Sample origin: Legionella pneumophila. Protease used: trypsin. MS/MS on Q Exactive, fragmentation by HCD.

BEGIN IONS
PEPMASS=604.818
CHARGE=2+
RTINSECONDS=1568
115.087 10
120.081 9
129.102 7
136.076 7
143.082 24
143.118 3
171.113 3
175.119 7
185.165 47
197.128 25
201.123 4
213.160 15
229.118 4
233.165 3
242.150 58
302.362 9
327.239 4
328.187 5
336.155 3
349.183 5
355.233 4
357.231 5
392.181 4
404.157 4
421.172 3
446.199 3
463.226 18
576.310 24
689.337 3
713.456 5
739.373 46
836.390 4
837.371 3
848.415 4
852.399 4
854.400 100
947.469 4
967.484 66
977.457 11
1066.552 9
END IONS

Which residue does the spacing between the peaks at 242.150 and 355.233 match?
The spacing comes out at 113.083. That corresponds to leucine or isoleucine (L/I), residue mass 113.084.

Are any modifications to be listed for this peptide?
No modifications to list.

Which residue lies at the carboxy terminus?
Arginine (R)

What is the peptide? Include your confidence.
AAVIDYINSSR
Confidence in the match: 99%

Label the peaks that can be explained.
a(2) = 115.087 | Imm-Y = 136.076 | b(2) = 143.082 | internal AV-28 = 143.118 | internal AV = 171.113 | y(1) = 175.119 | internal VI-28 = 185.165 | internal ID-28 = 201.123 | internal VI = 213.160 | internal ID = 229.118 | b(3) = 242.150 | a(4) = 327.239 | internal VID = 328.187 | y(3) = 349.183 | b(4) = 355.233 | internal IDY = 392.181 | y(4)-17 = 446.199 | y(4) = 463.226 | y(5) = 576.310 | y(6) = 739.373 | y(7)-18 = 836.390 | y(7)-17 = 837.371 | y(7) = 854.400 | y(8) = 967.484 | y(9) = 1066.552

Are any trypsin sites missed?
No site was missed.

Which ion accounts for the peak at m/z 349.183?
The peak at m/z 349.183 comes from y(3), that is, the last 3 residues (SSR), charge 1+.

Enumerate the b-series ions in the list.
b2, b3 and b4.

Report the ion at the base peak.
The ion y(7) gives the peak at m/z 854.400; it corresponds to the last 7 residues (DYINSSR), charge 1+.